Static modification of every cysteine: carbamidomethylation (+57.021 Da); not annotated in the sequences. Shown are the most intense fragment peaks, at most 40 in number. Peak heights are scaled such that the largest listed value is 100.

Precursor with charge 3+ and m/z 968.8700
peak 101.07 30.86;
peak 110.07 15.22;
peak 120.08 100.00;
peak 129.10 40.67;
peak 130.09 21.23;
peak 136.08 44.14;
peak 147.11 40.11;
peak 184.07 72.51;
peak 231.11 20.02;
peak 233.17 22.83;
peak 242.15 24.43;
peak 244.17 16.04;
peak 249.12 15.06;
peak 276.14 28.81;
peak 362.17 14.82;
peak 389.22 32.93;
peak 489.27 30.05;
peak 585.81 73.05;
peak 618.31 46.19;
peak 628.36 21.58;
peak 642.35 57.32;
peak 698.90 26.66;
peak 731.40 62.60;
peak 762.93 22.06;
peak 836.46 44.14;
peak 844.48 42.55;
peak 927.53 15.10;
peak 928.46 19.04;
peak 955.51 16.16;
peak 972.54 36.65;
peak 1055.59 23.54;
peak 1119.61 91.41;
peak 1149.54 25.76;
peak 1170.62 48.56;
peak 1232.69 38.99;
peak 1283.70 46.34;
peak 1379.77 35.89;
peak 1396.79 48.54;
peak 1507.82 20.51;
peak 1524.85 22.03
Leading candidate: TTEVLRNLQDLLQFIFQLIEDNIK via the M+1 peak
Conf.: 0.90
PTMs: none; Calculated mass: 2902.5804 Da; Explained intensity: 80%; Cleavages seen: 14 of 23; Protein: Apolipoprotein B-100 (APOB, P04114); Position in protein: 4292-4315; Observed mass: 2903.588 Da (M+1 peak); Stretches of unproven order: T1-L8, D21-I23
Peak annotations: 147.11 y1, 489.27 y4, 618.31 y5, 731.40 y6, 844.48 y7, 972.54 y8, 1119.61 y9, 1232.69 y10, 1379.77 y11, 1507.82 y12, 927.53 b8, 1055.59 b9, 1170.62 b10, 585.81 b10++, 1283.70 b11, 642.35 b11++, 1396.79 b12, 698.90 b12++, 1524.85 b13, 762.93 b13++, 836.46 b14++, 129.10 y1-H2O, 130.09 y1-NH3, 955.51 y8-NH3, 242.15 int(LQ), 276.14 int(QF), 389.22 int(LQF), 101.07 imm(Q), 120.08 imm(F)

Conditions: In terms of species, the sample is from Homo sapiens. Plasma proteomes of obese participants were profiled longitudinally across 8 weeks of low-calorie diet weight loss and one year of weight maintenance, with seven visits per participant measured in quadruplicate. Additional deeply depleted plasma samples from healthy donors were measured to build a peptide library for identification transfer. The sample: material: blood plasma; clinical group: obesity; extract: undepleted plasma digest. The peptides come from proteins digested with trypsin. Frag. method: HCD.